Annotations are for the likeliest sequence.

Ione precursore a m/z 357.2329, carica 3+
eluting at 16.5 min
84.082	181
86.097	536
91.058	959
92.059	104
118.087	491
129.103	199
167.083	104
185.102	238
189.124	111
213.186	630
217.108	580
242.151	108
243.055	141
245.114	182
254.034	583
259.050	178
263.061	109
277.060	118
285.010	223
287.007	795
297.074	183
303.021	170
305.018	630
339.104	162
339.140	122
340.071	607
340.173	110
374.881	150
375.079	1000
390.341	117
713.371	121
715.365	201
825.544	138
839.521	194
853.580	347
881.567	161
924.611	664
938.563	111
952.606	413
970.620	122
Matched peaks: y1 (118.09), y2 (189.12), y8 (970.62), b7 (881.57), b8 (952.61), a7 (853.58), a8 (924.61), imm K-NH3 (84.08), imm L/I (86.10)
Interpretation: VQRKKQIAV (0.90)
Mods: none | Molecular formula: C47H88N16O12 | Monoisotopic mass: 1068.6768 Da | Mass error: +0.1 ppm | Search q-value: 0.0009 | Organism: Homo sapiens | Precursor neutral mass: 1068.677 Da

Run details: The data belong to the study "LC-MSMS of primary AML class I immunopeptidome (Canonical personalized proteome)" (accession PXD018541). Material from Homo sapiens was analysed. The sample: material: leukemic blasts; clinical group: acute myeloid leukemia; extract: MHC class I peptides. The analysis was done without digesting the sample with a protease. The mass spectrometer used for acquisition was Q Exactive HF.